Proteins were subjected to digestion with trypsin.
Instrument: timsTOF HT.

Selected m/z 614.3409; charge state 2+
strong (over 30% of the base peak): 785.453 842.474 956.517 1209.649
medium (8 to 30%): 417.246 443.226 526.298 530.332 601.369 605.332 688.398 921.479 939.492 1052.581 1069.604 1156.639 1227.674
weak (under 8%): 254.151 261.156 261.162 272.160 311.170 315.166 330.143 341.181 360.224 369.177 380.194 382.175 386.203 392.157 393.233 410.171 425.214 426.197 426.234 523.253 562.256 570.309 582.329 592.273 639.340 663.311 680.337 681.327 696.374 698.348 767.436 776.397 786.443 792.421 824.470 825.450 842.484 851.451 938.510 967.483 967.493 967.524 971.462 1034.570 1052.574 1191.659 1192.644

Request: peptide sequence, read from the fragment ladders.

The precursor ion at m/z 614.3409 carries charge 2+, so its neutral mass is 1226.667 Da.

Starting from water plus a proton (19.018), the y series reads from the C-terminus:
y2 261.156: +242.138 = a gap consistent with E + L/I, or K + N
y3 360.224: +99.068 = V
y4 417.246: +57.022 = G
y5 530.332: +113.086 = L/I
y6 601.369: +71.037 = A
y7 688.398: +87.029 = S
y8 785.453: +97.055 = P
y9 842.474: +57.021 = G
y10 956.517: +114.043 = N
y11 1069.604: +113.087 = L/I
y12 1156.639: +87.035 = S
Subtract the last y ion from the whole peptide (MH+): 71.04 = A

Stepping through the b ions from the N-terminus, beginning from a proton (1.007):
b ion 272.160: +271.153 = an open gap
b ion 386.203: +114.043 = N
b ion 443.226: +57.023 = G
b ion 698.348: +255.122 = an open gap
b ion 967.524: +269.176 = a gap consistent with L/I + R
Last b ion to whole peptide (MH+, less water): 242.14 = a gap consistent with E + L/I, or K + N

Result: ASLNGPSALGV<gap 242.138>, incomplete where a mass is shown. I and L are not distinguished.

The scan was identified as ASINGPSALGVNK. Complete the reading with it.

- NK: calculated 242.138, observed 242.138
Calculated mass 1226.662 Da; observed 1226.667 Da.

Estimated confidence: confident
Ions assigned:
- b3-H2O, 254.151
- y2, 261.156
- b3, 272.160
- SIN internal, 315.166
- y3, 360.224
- b4-NH3, 369.177
- b4, 386.203
- y8++, 393.233
- y4, 417.246
- b5-H2O, 425.214
- b5-NH3, 426.197
- PSALG internal, 426.234
- b5, 443.226
- b6-NH3, 523.253
- y11-H2O++, 526.298
- y5, 530.332
- y12-NH3++, 570.309
- y6, 601.369
- precursor-H2O++, 605.332
- b8-H2O, 680.337
- b8-NH3, 681.327
- y7, 688.398
- b8, 698.348
- y8-H2O, 767.436
- y8, 785.453
- y9-H2O, 824.470
- y9-NH3, 825.450
- y9, 842.474
- y10-H2O, 938.510
- y10-NH3, 939.492
- y10, 956.517
- b11, 967.524
- y11-NH3, 1052.574
- y11, 1069.604
- y12, 1156.639
- precursor, 1227.674